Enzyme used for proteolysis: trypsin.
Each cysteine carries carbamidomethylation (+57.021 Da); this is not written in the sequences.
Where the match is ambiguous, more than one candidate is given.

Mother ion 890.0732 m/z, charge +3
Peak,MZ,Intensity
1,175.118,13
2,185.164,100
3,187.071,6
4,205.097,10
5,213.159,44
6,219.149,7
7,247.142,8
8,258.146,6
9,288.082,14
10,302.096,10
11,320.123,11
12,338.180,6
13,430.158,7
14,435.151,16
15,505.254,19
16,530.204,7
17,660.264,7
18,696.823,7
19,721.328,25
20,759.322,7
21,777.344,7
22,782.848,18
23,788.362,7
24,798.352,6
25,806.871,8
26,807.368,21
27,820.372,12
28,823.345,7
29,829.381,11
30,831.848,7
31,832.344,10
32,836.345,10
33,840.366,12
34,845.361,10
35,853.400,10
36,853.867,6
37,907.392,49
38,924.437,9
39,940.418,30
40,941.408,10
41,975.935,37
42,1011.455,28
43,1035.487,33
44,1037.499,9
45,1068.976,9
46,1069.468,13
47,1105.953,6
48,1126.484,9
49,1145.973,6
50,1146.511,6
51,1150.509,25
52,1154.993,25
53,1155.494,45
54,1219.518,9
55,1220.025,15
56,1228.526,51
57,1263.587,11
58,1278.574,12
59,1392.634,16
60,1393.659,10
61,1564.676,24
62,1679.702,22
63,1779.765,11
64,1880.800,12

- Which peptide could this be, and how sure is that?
  IVFGDDAATVDGDELDKGESEGLCR, firm

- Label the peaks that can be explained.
  185.164 [a2] | 1228.526 [y23++] | 907.392 [y8] | 1155.494 [y22++ isotope] | 213.159 [b2] | 975.935 [y18++] | 1035.487 [y9] | 940.418 [y17++] | 1011.455 [y19++] | 1150.509 [y10] | 1154.993 [y22++] | 721.328 [y6] | 1564.676 [y14] | 1679.702 [y15] | 505.254 [y4] | 782.848 [y14++] | 1392.634 [y12] | 435.151 [internal FGDD] | 1220.025 [y23-NH3++] | 288.082 [internal GDD] | 175.118 [y1] | 840.366 [y15++] | 1263.587 [y11] | 320.123 [internal FGD] | 205.097 [internal FG] | 302.096 [internal DDA] | 832.344 [y15-NH3++ isotope] | 1126.484 [y21++] | 1068.976 [y20++] | 1219.518 [y23-H2O++] | 247.142 [internal VF] | 831.848 [y15-NH3++] | 219.149 [internal VF-CO] | 696.823 [y12++] | 187.071 [internal DA]

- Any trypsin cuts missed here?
  The number of missed sites is 1: after K17.

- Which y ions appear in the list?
  y1, y4, y6, y8, y9, y10, y11, y12, y14, y15, y17, y18, y19, y20, y21, y22 and y23.